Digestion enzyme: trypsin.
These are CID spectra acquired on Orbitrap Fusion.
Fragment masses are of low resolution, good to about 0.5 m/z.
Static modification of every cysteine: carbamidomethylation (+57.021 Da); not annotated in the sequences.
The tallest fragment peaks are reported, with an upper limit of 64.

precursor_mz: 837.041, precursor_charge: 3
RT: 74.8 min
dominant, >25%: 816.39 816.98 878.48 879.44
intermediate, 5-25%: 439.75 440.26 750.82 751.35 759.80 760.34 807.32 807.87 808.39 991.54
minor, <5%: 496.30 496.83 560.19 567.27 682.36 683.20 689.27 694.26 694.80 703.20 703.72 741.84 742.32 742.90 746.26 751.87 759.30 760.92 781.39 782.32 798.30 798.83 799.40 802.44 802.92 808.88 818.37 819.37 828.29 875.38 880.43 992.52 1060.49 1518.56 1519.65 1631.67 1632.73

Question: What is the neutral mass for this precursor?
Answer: Taking the proton mass 1.00728 off the m/z and then multiplying by 3 gives 2508.101 Da.

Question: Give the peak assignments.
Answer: 439.75 y_7^2, 496.30 y_8^2, 560.19 b_5, 567.27 y_4, 682.36 y_5, 683.20 y_5 M+1, 689.27 b_6, 742.32 b_7-H2O, 750.82 b_14-H2O^2, 759.80 b_14^2, 760.34 b_7, 781.39 y_6, 798.83 y_21^3, 807.32 b_15-H2O^2, 816.39 b_15^2, 875.38 b_8, 878.48 y_7, 879.44 y_7 M+1, 991.54 y_8, 992.52 y_8 M+1, 1060.49 b_10, 1631.67 b_15, 1632.73 b_15 M+1

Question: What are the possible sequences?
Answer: DTNNDEADGKDETLIPVDYQEK - 99%

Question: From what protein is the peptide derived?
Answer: Peptidase C14 caspase domain-containing protein (AB1Y20_017127, A0AB34IBU0), residues 241 to 262.

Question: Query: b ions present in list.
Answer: b5, b6, b7, b8, b10, b14 and b15.

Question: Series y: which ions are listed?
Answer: y4, y5, y6, y7, y8 and y21.